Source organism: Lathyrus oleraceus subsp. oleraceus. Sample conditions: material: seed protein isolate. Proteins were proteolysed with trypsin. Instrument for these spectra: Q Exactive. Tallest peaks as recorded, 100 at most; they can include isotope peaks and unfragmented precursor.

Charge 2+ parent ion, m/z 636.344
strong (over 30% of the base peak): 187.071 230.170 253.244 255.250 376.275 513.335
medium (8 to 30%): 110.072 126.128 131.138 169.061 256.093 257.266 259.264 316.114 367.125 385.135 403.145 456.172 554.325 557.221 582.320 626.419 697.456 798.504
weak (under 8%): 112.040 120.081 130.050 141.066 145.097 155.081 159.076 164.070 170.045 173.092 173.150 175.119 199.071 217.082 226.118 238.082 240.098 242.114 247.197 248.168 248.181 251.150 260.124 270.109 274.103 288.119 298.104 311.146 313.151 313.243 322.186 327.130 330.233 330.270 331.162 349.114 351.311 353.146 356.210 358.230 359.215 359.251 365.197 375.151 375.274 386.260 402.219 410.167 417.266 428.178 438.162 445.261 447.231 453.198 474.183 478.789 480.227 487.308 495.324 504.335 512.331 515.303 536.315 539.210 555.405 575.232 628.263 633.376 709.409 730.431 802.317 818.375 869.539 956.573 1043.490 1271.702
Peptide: [+42.0106]-SGESATAIHK[+229.1629]
How sure: high
Modified residues: acetylation on the N-terminus and a TMT 6/10/11-plex tag on K10
Theoretical neutral mass: 1270.6720 Da
Matched intensity: 63%
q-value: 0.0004
Source protein: CCHC-type domain-containing protein (KIW84_063955, A0A9D4WBE7)
Taxon: Pisum sativum
Precursor neutral mass: 1270.673 Da
What each peak is:
110.072 immonium H
126.128 reporter ion
131.138 reporter ion
145.097 AT-CO internal
155.081 AT-H2O internal
159.076 a2
169.061 b2-H2O
173.092 AT internal
187.071 b2
199.071 ES-H2O internal
217.082 ES internal
230.170 intact tag
242.114 SAT-H2O internal
251.150 IH internal
256.093 GES-H2O internal
260.124 SAT internal
274.103 GES internal
288.119 a3
298.104 b3-H2O
316.114 b3
322.186 AIH internal
331.162 SATA internal
359.251 y1-NH3
375.151 a4
376.275 y1
385.135 b4-H2O
403.145 b4
456.172 b5-H2O
474.183 b5
478.789 y7 2+
495.324 y2-H2O
513.335 y2
557.221 b6-H2O
575.232 b6
626.419 y3
628.263 b7-H2O
697.456 y4
798.504 y5
869.539 y6
956.573 y7